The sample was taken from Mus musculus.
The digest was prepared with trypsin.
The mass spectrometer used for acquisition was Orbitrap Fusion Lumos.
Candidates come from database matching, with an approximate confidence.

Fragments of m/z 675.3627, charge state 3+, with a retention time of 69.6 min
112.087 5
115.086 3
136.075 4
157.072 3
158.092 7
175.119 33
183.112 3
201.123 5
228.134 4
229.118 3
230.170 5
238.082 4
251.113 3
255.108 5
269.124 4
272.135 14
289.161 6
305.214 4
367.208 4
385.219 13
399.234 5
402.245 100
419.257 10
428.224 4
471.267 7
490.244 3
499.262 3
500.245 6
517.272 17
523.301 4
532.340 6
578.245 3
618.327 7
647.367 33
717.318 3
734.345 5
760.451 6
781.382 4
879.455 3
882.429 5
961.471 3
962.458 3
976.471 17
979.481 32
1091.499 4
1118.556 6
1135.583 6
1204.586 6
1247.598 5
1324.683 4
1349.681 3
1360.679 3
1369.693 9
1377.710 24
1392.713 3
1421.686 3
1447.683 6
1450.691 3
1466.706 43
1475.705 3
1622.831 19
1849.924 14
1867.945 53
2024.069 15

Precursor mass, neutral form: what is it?
Using (m/z − 1.00728) × 3, the mass is 2023.066 Da.

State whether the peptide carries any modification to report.
Yes, namely a TMTpro tag on the N-terminus and deamidation on N11.

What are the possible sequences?
[TMTpro]-NLDIERPTYTN[Deamidated]LNR
Confidence in the match: firm, 99%
Lower-ranked matches: nothing close

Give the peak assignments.
y3: 402.245
b3: 647.367
y1: 175.119
y8: 979.481
y11: 1377.710
b11: 1622.831
y4: 517.272
precursor: 2024.069
y2-17: 272.135
y3-17: 385.219
b1: 419.257
y1-17: 158.092
y2: 289.161
b4: 760.451
y4-17: 500.245
y9-17: 1118.556
b2: 532.340
y9: 1135.583
internal LD-28: 201.123
y7: 882.429
immonium R-17: 112.087
internal IER: 399.234
y10-17: 1247.598
internal LN: 228.134
y6: 781.382
immonium Y: 136.075
intact tag: 305.214
b6^2: 523.301
y12-17: 1475.705
y11-17: 1360.679
y4-18: 499.262
y8^2: 490.244
internal PTYTN[Deamidated]: 578.245
internal LD: 229.118
y8-18: 961.471
y8-17: 962.458